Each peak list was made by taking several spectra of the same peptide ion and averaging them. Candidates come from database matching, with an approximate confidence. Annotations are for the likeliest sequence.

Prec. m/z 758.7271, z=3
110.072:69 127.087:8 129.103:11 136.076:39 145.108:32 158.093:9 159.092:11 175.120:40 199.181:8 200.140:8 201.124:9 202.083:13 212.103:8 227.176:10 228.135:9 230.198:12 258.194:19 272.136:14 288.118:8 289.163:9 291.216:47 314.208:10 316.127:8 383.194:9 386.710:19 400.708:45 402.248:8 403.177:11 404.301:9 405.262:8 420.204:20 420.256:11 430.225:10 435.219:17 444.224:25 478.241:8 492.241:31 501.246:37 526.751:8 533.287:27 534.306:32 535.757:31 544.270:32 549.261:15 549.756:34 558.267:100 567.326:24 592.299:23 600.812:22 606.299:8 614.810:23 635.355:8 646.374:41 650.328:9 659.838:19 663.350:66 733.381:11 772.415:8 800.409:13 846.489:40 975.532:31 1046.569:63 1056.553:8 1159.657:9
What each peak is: imm. H at 110.072; cleaved tag at 145.108; y_1-NH3 at 158.093; y_1 at 175.120; int(IL-CO) at 199.181; int(NI-CO) at 200.140; int(SI) at 201.124; int(SN) at 202.083; int(IL) at 227.176; int(NI) at 228.135; a_1 at 230.198; b_1 at 258.194; y_2-NH3 at 272.136; int(AES) at 288.118; y_2 at 289.163; int(SIL) at 314.208; int(SNN) at 316.127; b_5++ at 400.708; y_3-NH3 at 403.177; b_2 at 405.262; y_3 at 420.204; b_6-H2O++ at 435.219; b_6++ at 444.224; b_7-H2O++ at 492.241; b_7++ at 501.246; y_4 at 533.287; b_3 at 534.306; b_8-H2O++ at 549.261; b_8-NH3++ at 549.756; b_8++ at 558.267; b_9-NH3++ at 606.299; b_9++ at 614.810; a_4 at 635.355; y_5 at 646.374; b_10++ at 650.328; b_4 at 663.350; a_5 at 772.415; b_5 at 800.409; y_7 at 846.489; y_8 at 975.532; y_9 at 1046.569; y_10 at 1159.657
Putative peptide: (+144.10)-IFEEHSNNIAESILIMNR [99%]
PTMs: an iTRAQ 4-plex tag on the N-terminus
Theoretical neutral mass: 2273.1596 Da
Share of listed intensity explained: 73%

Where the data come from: Taxon: Plasmodium falciparum. The fragmentation method was HCD.